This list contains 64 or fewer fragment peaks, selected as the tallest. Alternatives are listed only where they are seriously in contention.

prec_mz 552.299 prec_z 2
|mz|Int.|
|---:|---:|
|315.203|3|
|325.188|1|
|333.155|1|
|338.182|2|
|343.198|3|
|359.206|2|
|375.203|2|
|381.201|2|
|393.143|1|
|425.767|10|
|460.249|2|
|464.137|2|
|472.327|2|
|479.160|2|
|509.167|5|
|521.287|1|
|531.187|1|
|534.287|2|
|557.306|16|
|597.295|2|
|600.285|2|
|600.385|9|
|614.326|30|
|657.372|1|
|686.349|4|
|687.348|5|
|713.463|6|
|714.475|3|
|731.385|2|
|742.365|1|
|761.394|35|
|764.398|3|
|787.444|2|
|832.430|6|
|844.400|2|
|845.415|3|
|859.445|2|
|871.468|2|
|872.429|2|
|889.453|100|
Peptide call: TIGAFGPTSPR 99%
Modified residues: none
Elemental formula: C49H78N14O15
Backbone bonds with an ion: 6 of 10
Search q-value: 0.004
Source protein: L-threonine 3-dehydrogenase, mitochondrial (Tdh, Q8K3F7)
Location: 170-180
Taxon: Mus musculus
Observed mass: 1102.583 Da
Termini: one end was not made by the enzyme
Order not fixed by the main ion series: T1-I2, G3-A4, S9-R11
Matched peaks: y3 359.206, y4 460.249, y5 557.306, y6 614.326, y7 761.394, y7++ 381.201, y9 889.453, b4 343.198, y6-NH3 597.295, y9-NH3 872.429, b4-H2O 325.188, a4 315.203, int GAFG 333.155

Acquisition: The material is from Mus musculus. Conditions of this sample: strain: EB5 mouse embryonic stem cells expressing biotinylated dCas9; material: soluble chromatin; treatment: guide RNA targeting Nanog promoter (gRNA2); extract: streptavidin affinity purification, on-bead trypsin digestion. The digest was prepared with trypsin. The instrument in this experiment was Q Exactive; ions were fragmented by HCD.